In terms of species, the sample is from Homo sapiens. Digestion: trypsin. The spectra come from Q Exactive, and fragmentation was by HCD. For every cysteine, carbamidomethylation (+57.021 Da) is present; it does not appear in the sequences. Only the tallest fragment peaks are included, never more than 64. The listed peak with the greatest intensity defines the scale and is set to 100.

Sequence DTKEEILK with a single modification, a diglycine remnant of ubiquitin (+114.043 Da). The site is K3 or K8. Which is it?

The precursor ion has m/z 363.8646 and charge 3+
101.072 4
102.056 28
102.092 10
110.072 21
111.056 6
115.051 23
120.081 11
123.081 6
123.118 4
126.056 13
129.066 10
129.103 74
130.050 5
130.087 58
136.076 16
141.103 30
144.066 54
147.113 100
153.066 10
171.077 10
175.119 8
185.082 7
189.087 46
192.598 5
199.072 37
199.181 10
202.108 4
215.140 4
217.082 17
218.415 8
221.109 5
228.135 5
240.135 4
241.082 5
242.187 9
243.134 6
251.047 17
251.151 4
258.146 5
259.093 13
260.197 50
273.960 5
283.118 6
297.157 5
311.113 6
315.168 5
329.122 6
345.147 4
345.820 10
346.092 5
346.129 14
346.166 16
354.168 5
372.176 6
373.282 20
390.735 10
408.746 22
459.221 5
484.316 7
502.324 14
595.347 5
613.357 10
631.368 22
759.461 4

With the modification at K3, the peptide reads DTK[GG]EEILK. The ion evidence from y1 at 147.113, y2 at 260.197 and y5 at 631.368 matches a modified K3 and not a modification on K8.

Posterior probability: 0.99
Assigned peaks:
y1	147.113
y1-H2O	129.103
y1-NH3	130.087
y2	260.197
a2	189.087
b2-H2O	199.072
imm. E	102.056
y5	631.368
y3	373.282
b2	217.082
y4	502.324
int. EE	259.093
y5-H2O	613.357
y2-H2O	242.187
y4-H2O	484.316
int. EEI	372.176
int. EI	243.134
b3-H2O^2	221.109
int. EEI-H2O	354.168
int. EE-H2O	241.082
b3	459.221
int. EI-CO	215.140